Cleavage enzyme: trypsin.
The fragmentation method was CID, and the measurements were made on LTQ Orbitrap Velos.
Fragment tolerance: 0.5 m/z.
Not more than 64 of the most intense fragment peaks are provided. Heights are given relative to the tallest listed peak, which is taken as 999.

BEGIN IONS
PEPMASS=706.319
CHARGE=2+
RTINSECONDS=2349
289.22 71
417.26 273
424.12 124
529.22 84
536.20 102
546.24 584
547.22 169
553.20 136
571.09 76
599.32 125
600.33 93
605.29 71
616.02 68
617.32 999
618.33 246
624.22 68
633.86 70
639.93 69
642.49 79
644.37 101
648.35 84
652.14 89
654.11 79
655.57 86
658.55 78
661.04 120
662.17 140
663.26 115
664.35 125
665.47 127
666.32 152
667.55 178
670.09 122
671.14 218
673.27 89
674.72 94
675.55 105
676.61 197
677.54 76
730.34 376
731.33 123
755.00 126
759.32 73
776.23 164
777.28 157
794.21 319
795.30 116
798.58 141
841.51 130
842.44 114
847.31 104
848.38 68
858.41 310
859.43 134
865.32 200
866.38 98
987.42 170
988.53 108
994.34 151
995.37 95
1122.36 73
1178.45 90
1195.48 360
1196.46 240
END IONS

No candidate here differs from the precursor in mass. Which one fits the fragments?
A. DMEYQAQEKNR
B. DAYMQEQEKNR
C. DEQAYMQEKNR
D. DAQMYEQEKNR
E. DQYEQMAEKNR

E, peptide DQYEQMAEKNR.

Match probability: 99%
Interpreted peaks: y2 289.22 | y3 417.26 | y4-NH3 529.22 | b4 536.20 | y4 546.24 | y4+i 547.22 | y5-H2O 599.32 | y5 617.32 | y5+i 618.33 | y10-H2O²⁺ 639.93 | b5 664.35 | y8-H2O 987.42 | y8-H2O+i 988.53